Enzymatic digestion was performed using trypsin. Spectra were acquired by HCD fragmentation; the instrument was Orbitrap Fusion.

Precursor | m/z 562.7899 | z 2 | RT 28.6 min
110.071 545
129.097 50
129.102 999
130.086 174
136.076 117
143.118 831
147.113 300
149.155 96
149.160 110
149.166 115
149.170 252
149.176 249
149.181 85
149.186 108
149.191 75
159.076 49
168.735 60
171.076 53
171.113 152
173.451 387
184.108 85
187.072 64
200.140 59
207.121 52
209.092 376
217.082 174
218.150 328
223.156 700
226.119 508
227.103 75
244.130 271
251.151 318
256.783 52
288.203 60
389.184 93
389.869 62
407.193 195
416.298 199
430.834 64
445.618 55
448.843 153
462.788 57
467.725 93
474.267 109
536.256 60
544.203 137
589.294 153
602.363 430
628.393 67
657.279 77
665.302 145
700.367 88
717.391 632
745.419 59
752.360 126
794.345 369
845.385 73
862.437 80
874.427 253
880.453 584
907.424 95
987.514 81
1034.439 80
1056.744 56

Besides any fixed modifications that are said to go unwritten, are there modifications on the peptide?
No, there is none to report.

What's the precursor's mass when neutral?
The neutral mass is 1123.565 Da, from (m/z − 1.00728) × 2.

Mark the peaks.
147.113 [y1 +K] | 218.150 [y2 +A] | 874.427 [y8] | 987.514 [y9 +I] | 251.151 [b2 +HI] | 536.256 [b5 +NNG] | 665.302 [b6 +E] | 794.345 [b7 +E] | 907.424 [b8 +I] | 129.102 [y1-H2O] | 130.086 [y1-NH3] | 200.140 [y2-H2O] | 223.156 [a2] | 110.071 [imm(H)]

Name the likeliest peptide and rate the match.
HINNGEEIAK
Assignment confidence: almost certain

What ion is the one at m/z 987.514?
The peak at m/z 987.514 is y9: the last 9 residues (INNGEEIAK), charge 1+.

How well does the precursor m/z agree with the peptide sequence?
The computed m/z is 562.7884; the error is therefore +2.7 ppm.

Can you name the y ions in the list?
y1, y2, y8 and y9.

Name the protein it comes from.
Ankyrin repeat protein (HMPREF0397_0783, D5RC48), residues 85 to 94.